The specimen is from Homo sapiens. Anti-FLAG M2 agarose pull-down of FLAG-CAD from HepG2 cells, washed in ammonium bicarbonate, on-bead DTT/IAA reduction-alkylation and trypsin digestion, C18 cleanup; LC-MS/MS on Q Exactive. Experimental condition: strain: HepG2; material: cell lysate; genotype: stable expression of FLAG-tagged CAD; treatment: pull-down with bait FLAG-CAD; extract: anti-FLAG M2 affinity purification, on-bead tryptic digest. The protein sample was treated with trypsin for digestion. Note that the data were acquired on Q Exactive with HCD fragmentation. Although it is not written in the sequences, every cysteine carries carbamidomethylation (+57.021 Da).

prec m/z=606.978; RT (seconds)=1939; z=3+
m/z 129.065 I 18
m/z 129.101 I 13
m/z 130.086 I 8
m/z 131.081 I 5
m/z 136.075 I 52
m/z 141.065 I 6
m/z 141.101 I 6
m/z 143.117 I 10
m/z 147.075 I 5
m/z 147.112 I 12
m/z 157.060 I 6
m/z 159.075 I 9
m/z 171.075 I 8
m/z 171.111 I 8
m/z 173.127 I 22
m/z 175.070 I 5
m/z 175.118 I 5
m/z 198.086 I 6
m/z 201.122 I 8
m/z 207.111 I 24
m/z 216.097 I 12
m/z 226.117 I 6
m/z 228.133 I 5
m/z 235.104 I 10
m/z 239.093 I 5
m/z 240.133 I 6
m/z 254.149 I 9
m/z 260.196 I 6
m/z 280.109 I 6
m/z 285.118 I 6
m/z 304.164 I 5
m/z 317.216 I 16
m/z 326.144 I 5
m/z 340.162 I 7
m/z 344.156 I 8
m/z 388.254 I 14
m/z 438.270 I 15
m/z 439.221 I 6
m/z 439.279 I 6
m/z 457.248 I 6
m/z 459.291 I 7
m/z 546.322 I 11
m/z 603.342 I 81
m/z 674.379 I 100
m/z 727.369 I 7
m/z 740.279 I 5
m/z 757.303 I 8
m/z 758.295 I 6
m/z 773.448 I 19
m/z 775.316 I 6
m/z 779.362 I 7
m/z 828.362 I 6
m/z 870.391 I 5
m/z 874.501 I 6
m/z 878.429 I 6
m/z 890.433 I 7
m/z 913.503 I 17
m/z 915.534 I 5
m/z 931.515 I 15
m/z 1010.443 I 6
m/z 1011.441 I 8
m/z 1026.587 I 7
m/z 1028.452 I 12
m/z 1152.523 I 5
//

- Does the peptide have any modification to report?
  The answer is no.

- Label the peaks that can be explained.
  147.112 y1 +K, 260.196 y2 +L, 317.216 y3 +G, 388.254 y4 +A, 459.291 y5 +A, 546.322 y6 +S, 603.342 y7 +G, 674.379 y8 +A, 773.448 y9 +V, 874.501 y10 +T, 931.515 y11 +G, 129.065 b2 +GA, 216.097 b3 +S, 775.316 b9, 129.101 y1-18, 130.086 y1-17, 913.503 y11-18, 1026.587 y12-18, 198.086 b3-18, 285.118 b4-18, 757.303 b9-18, 758.295 b9-17, 870.391 b10-18, 1028.452 b12-18, 131.081 AS-28 internal, 141.065 AS-18 internal, 143.117 LG-28 internal, 147.075 SS-28 internal, 157.060 SS-18 internal, 159.075 AS internal, 171.111 LG internal, 173.127 TV-28 internal, 175.070 SS internal, 201.122 TV internal, 228.133 VAG internal, 344.156 NAGT internal

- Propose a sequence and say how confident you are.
  * GASSENAGTLGTVAGSAAGLK (confidence 99%)

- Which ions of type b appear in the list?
  b2, b3 and b9.

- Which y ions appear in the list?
  y1, y2, y3, y4, y5, y6, y7, y8, y9, y10 and y11.

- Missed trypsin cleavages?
  Missed sites: 0.